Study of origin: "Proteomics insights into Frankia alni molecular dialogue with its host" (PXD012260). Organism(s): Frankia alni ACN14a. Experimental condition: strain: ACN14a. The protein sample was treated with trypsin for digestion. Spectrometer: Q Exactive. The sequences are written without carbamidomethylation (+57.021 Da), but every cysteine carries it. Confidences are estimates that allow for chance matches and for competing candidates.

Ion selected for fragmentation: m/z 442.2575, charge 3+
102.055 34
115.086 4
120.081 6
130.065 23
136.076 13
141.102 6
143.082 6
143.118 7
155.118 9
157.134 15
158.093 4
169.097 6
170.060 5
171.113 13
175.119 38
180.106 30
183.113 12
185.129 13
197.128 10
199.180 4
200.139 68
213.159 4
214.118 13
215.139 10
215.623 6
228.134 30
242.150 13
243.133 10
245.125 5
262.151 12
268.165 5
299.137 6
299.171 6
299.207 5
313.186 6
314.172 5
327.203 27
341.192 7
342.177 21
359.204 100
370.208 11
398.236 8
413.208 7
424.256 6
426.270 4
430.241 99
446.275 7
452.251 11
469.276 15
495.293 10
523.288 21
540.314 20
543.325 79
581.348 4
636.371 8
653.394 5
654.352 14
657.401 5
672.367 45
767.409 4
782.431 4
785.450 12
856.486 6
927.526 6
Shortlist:
1. NLVAAALEIAPSR [near certain, 99%]
Modifications: none
Calculated monoisotopic mass: 1323.7510 Da
Error: -0.3 ppm
Share of listed intensity explained: 84%
Cleavages seen: 11 of 12
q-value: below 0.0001
Species: Frankia alni
Measured neutral mass: 1323.751 Da
Peak identities: imm(E) (102.055); int. AA-CO (115.086); int. AP-CO (141.102); int. AA (143.082); int. VA-CO (143.118); int. AL-CO (157.134); y1-NH3 (158.093); int. AP (169.097); int. VA (171.113); y1 (175.119); y3 2+ (180.106); int. AL (185.129); a2 (200.139); int. LV (213.159); int. AAA (214.118); int. LE-CO (215.139); y4 2+ (215.623); b2 (228.134); int. VAA (242.150); int. LE (243.133); y2-NH3 (245.125); y2 (262.151); a3 (299.207); int. VAAA (313.186); int. ALE (314.172); b3 (327.203); y3-H2O (341.192); y3-NH3 (342.177); y3 (359.204); b4 (398.236); y4 (430.241); b5-NH3 (452.251); b5 (469.276); b6-NH3 (523.288); b6 (540.314); y5 (543.325); b7-NH3 (636.371); b7 (653.394); y6-H2O (654.352); y6 (672.367); y7 (785.450); y8 (856.486); y9 (927.526)